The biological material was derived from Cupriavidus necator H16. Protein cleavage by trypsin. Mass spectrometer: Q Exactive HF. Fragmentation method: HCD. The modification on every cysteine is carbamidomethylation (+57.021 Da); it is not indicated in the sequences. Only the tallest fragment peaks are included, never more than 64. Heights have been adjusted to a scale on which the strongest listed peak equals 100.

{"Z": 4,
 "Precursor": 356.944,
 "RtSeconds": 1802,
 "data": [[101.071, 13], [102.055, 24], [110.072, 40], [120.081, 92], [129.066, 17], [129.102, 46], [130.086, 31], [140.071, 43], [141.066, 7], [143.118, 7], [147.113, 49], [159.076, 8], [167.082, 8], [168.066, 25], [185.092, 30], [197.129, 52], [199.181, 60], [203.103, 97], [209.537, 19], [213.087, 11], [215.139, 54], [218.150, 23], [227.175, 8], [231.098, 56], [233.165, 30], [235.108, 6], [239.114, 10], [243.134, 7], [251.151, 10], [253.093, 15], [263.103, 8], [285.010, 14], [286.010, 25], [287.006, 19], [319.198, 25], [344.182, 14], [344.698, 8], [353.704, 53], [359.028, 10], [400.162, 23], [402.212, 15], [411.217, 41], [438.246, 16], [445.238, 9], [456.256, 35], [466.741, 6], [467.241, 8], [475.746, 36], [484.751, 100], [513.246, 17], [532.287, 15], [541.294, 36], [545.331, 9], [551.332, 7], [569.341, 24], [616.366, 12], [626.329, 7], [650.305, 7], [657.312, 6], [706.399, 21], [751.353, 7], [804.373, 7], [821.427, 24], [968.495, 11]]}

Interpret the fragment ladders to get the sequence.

For precursor m/z 356.944 and charge 4+: neutral mass 1423.747 Da.

y series read C-terminus first; origin at water plus a proton (19.018):
y1 147.113: +128.095 = K
y2 218.150: +71.037 = A
y3 319.198: +101.048 = T
y4 456.256: +137.058 = H
y5 569.341: +113.085 = L/I
y6 706.399: +137.058 = H
y7 821.427: +115.028 = D
y8 968.495: +147.068 = F
Whole peptide (MH+) minus the last y ion: 456.26 = an unread stretch

Take a proton (1.007) as the start and read the b series from the N-terminus:
b2 231.098: +230.091 = a gap, perhaps E + T, or M + V
b3 344.182: +113.084 = L/I

Joining the ladders at b 344.182 and y 968.495: 113.08 = L/I

Together the steps give [230.091 Da]LLFDHLHTAK, with each open stretch written as its mass. I and L are not distinguished.

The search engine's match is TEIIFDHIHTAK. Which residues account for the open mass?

Gap 230.091 -> TE (230.090)
Peptide mass: 1423.746 Da (calculated).

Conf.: 99%
Peak identities: 102.055: immonium E, 110.072: immonium H, 120.081: immonium F, 129.102: y1-H2O, 130.086: y1-NH3, 147.113: y1, 199.181: II-CO internal, 203.103: a2, 213.087: b2-H2O, 215.139: EI-CO internal, 218.150: y2, 227.175: II internal, 231.098: b2, 235.108: FD-CO internal, 239.114: HT internal, 243.134: EI internal, 251.151: HI internal, 253.093: DH internal, 263.103: FD internal, 319.198: y3, 344.182: b3, 344.698: y6-H2O^2, 353.704: y6^2, 400.162: FDH internal, 402.212: y7-H2O^2, 411.217: y7^2, 438.246: y4-H2O, 456.256: y4, 475.746: y8-H2O^2, 484.751: y8^2, 513.246: IFDH internal, 532.287: y9-H2O^2, 541.294: y9^2, 551.332: y5-H2O, 569.341: y5, 706.399: y6, 821.427: y7, 968.495: y8